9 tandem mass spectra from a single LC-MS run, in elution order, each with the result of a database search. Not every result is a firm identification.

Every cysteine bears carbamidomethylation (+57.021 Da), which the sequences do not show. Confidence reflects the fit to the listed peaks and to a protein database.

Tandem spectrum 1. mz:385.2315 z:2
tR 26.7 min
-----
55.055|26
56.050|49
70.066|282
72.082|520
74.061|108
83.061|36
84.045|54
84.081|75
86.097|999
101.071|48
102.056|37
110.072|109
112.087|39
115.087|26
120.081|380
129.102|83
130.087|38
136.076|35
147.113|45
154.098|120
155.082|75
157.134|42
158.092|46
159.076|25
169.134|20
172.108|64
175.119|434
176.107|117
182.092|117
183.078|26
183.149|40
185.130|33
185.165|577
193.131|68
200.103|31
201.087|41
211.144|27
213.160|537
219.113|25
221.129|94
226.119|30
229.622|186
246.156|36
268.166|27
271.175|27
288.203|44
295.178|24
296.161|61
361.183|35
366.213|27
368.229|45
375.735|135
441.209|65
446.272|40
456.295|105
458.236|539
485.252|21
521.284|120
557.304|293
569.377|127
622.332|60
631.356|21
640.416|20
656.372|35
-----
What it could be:
1) LVVPGER (favoured)
Explained peaks:
175.119  y1
361.183  y3
458.236  y4
229.622  y4++
557.304  y5
656.372  y6
213.160  b2
158.092  y1-NH3
441.209  y4-NH3
185.165  a2
155.082  PG internal
70.066  immonium P
72.082  immonium V
84.045  immonium E-H2O
86.097  immonium L/I
102.056  immonium E
112.087  immonium R-NH3

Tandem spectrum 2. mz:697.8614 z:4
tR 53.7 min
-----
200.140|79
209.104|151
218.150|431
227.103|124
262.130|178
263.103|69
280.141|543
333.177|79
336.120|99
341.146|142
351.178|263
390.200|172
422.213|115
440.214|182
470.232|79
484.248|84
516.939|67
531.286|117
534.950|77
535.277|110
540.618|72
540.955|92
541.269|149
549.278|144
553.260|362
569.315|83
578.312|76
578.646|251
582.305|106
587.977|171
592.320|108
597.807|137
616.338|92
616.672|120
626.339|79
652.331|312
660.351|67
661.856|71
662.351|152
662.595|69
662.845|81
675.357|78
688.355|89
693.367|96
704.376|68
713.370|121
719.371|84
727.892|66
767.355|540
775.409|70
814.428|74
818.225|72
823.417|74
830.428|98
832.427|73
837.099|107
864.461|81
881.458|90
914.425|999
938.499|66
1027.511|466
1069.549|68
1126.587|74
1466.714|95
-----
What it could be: not identified

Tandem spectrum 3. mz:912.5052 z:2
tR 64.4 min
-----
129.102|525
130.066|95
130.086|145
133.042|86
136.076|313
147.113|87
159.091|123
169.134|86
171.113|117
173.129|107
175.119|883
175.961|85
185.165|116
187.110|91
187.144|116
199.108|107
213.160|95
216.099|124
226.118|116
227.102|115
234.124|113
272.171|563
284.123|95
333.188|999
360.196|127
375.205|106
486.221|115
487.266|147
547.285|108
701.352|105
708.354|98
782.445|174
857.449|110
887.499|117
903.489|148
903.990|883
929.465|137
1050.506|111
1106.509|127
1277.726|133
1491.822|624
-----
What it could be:
1) RLAAGLAELPGVEVDASR (favoured)
Explained peaks:
175.119  y1
333.188  y3
547.285  y5
929.465  y9
782.445  b8
1277.726  b13
1491.822  b15
903.489  precursor-H2O++
903.990  precursor-NH3++
171.113  GL internal

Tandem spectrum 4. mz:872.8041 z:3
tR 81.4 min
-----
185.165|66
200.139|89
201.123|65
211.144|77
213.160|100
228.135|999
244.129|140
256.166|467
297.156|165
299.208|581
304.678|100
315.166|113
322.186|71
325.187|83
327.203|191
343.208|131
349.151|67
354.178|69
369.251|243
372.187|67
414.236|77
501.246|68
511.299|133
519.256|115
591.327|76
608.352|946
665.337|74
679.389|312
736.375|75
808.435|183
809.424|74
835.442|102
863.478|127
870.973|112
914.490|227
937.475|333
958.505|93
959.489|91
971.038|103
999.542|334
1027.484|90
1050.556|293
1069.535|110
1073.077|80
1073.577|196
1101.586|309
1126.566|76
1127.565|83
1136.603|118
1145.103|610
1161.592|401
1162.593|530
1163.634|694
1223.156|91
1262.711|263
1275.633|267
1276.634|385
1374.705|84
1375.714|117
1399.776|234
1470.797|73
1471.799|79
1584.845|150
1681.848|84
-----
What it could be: not identified

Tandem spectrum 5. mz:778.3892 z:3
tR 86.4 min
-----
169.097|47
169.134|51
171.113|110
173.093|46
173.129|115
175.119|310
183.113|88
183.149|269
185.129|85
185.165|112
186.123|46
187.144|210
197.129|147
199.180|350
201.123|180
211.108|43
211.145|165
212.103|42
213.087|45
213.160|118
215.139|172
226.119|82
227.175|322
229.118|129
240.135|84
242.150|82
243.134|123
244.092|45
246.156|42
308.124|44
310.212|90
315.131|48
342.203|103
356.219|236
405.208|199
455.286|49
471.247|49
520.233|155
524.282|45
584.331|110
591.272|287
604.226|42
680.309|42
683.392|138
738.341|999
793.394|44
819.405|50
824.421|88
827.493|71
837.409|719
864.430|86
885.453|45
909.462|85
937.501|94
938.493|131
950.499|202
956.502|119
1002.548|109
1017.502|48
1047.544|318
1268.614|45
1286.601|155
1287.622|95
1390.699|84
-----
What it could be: no confident match

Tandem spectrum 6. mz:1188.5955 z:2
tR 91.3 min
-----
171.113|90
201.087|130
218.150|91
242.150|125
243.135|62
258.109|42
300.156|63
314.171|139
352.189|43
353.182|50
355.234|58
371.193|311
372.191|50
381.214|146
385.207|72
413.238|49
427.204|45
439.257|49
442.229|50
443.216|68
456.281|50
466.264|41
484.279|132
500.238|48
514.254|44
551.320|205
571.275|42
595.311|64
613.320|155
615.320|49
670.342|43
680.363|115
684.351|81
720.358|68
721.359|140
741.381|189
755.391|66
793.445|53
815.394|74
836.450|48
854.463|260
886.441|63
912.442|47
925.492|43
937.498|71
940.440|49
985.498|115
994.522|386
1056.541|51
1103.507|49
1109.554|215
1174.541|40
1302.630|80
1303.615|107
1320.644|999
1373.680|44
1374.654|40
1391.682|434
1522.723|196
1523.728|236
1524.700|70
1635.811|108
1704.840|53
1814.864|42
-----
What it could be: unassigned

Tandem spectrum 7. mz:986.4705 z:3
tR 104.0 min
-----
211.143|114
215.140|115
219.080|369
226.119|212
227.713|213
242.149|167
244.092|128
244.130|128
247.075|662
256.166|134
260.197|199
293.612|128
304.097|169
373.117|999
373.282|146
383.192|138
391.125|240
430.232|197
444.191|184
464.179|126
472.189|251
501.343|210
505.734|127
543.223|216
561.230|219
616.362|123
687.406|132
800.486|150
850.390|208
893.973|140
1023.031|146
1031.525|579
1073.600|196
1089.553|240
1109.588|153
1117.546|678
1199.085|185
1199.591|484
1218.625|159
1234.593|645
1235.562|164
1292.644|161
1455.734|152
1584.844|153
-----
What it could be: no reliable match

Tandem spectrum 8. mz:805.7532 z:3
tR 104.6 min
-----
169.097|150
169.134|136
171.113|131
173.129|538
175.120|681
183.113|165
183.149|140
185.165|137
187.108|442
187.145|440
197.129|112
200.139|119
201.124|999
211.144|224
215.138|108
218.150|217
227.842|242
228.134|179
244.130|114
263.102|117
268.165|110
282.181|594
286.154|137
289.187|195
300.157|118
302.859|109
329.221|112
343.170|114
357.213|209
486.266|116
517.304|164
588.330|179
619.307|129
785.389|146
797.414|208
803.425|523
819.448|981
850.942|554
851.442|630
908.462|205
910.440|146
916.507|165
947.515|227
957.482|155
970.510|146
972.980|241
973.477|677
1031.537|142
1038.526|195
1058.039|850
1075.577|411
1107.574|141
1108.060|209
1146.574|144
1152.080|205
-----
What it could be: no confident match

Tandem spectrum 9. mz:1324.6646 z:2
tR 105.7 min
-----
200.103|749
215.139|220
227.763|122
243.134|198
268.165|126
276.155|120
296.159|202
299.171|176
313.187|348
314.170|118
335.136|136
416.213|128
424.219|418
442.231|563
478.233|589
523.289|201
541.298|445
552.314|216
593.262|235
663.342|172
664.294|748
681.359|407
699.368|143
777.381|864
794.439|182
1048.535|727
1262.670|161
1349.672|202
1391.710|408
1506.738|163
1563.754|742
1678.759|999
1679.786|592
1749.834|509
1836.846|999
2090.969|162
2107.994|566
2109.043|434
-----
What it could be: none found

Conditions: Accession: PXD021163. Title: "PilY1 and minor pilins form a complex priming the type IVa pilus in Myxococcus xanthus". The biological material was derived from Myxococcus xanthus DK 1622. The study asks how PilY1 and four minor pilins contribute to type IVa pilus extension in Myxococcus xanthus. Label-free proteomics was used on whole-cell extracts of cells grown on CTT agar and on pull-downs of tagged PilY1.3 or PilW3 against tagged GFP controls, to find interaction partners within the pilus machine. Sample details: strain: DK1622 derivative. Digestion enzyme: trypsin. Instrument | Q Exactive.